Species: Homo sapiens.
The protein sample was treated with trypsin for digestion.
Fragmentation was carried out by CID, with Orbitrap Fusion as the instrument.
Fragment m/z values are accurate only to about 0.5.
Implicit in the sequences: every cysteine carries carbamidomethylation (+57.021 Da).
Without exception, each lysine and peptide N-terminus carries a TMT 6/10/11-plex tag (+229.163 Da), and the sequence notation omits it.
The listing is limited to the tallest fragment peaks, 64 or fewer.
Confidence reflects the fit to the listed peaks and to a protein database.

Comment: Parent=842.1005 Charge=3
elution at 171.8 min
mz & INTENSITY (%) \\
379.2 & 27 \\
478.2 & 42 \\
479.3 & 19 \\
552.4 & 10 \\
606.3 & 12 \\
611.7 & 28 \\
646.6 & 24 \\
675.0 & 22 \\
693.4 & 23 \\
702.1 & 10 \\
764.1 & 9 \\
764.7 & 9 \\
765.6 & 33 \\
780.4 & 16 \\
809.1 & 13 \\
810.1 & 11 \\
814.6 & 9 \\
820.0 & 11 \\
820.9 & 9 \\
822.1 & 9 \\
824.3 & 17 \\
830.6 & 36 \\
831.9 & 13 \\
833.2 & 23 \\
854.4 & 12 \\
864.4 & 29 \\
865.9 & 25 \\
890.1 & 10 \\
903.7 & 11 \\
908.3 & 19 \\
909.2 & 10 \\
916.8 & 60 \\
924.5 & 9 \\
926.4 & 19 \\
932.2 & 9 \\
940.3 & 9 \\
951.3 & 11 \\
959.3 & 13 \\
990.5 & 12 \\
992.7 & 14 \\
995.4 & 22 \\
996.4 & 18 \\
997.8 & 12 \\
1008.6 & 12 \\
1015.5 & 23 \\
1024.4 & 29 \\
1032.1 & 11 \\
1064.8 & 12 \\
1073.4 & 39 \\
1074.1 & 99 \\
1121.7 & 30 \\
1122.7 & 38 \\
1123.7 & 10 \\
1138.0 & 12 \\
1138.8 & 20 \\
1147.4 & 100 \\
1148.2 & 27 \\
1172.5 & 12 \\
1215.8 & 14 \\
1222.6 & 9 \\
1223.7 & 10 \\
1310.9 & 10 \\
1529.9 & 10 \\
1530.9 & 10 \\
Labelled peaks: y3 (379.2), y4 (478.2), y5 (606.3), y6 (693.4), y7 (780.4), y8 (908.3), y9 (995.4), y16(2+) (830.6), b6 (864.4), b8 (1008.6), b9 (1121.7), b10 (1222.6), b13 (1529.9), b14(2+) (809.1), b16(2+) (916.8), b18(2+) (1024.4), b19(2+) (1073.4), b20(2+) (1147.4), b8-H2O (990.5), b12-H2O(2+) (675.0), b20-H2O(2+) (1138.0), b13(2+) or b5 (765.6), y8+i (909.2), b13+i (1530.9)
Ranked matches: {"LSFTSVGSITSGYSQSSQVFGR": 0.99}
Formula: C108[13C]4H175N28[15N]O37
Theoretical neutral mass: 2523.2808 Da
Precursor error: -0.5 ppm
Explained intensity: 48%
Bond coverage: 12 of 21
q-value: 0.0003
Precursor neutral mass: 2523.280 Da